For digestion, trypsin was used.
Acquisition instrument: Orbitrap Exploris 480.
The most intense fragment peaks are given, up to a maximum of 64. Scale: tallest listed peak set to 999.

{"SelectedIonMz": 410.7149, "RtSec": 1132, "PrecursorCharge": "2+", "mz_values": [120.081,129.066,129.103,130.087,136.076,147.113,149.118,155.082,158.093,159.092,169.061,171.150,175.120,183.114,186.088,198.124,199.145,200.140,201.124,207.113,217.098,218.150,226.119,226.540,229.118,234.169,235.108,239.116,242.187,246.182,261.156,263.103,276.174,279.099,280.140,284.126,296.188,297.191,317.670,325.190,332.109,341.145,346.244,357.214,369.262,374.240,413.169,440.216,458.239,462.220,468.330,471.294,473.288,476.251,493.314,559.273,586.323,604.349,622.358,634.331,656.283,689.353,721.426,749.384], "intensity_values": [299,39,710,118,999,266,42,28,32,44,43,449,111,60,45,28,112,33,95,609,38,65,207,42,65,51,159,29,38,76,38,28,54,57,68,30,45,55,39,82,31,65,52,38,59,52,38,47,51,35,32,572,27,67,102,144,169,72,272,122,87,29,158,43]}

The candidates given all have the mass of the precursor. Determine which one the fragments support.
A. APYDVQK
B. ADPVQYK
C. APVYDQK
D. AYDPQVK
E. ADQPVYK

D - AYDPQVK. The b and y ions that match come to 3 for A, 3 for B, 2 for C, 7 for D and 2 for E.

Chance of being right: 0.99
Annotation:
ion	m/z
y1-H2O	129.103
y1-NH3	130.087
imm(Y)	136.076
y1	147.113
internal PQ-CO	198.124
a2	207.113
b2-H2O	217.098
internal PQ	226.119
b2	235.108
y2	246.182
internal YD	279.099
internal PQV	325.190
internal DPQ	341.145
y3-NH3	357.214
y3	374.240
internal DPQV	440.216
y4	471.294
y5	586.323
y6	749.384